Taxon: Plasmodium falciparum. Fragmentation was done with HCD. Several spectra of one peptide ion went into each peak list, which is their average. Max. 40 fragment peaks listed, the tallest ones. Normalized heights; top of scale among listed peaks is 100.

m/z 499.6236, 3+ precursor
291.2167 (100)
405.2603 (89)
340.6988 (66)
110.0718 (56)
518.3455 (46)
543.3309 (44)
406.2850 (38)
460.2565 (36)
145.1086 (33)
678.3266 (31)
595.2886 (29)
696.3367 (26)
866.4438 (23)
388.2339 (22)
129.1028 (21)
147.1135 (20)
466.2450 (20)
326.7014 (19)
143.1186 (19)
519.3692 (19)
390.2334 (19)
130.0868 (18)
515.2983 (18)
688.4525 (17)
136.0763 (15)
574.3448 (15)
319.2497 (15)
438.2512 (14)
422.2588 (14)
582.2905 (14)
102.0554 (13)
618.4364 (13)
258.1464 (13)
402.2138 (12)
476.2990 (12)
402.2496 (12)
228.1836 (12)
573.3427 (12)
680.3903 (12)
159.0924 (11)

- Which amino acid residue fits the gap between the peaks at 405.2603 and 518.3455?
  The gap comes to 113.0852. The residue that fits is leucine or isoleucine (L/I), residue mass 113.0841.

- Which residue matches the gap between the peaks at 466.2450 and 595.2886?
  A residue mass of 129.0426, that of glutamate (E), matches the observed gap of 129.0436.

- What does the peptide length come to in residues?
  A total of 11 residues.

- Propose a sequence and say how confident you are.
  [+144.1021]-TGYETIGIINK[+144.1021] (prob. 0.99)

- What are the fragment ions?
  m/z 291.2167: y1
m/z 405.2603: y2
m/z 518.3455: y3
m/z 688.4525: y5
m/z 466.2450: b3
m/z 595.2886: b4
m/z 696.3367: b5
m/z 866.4438: b7
m/z 388.2339: y2-NH3
m/z 678.3266: b5-H2O
m/z 438.2512: a3
m/z 102.0554: imm E
m/z 136.0763: imm Y
m/z 145.1086: intact tag

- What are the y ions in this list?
  y1, y2, y3 and y5.